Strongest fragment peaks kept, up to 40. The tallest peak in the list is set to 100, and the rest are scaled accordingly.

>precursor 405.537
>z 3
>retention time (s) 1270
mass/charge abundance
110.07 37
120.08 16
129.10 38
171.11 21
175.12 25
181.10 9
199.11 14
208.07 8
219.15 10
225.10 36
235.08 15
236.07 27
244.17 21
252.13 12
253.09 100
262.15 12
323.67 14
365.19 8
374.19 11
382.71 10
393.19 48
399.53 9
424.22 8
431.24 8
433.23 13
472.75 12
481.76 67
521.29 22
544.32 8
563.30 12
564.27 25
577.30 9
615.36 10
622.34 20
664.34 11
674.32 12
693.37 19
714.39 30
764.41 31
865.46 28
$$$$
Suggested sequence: DHPTAATKMSR
Confidence: 0.99
Next best: none close
Mods: none; Molecular formula: C49H83N17O17S; Intensity explained: 67%; Backbone bonds with an ion: 9 of 10; Neutral mass: 1213.589 Da; Order not shown by the fragments: D1-H2
Annotation: y1 = 175.12 | y2 = 262.15 | y3 = 393.19 | y4 = 521.29 | y5 = 622.34 | y6 = 693.37 | y7 = 764.41 | y7++ = 382.71 | y8 = 865.46 | y8++ = 433.23 | y9++ = 481.76 | b2 = 253.09 | y7-NH3++ = 374.19 | y8-H2O++ = 424.22 | y9-H2O++ = 472.75 | b2-H2O = 235.08 | a2 = 225.10 | precursor-H2O+++ = 399.53 | internal PT-CO = 171.11 | internal PT-H2O = 181.10 | internal PT = 199.11 | imm. H = 110.07

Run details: Material from Homo sapiens was analysed. Conditions of this sample: method: Q Exactive, LC-MS/MS. Protein digestion was performed with trypsin. Fragmentation = HCD.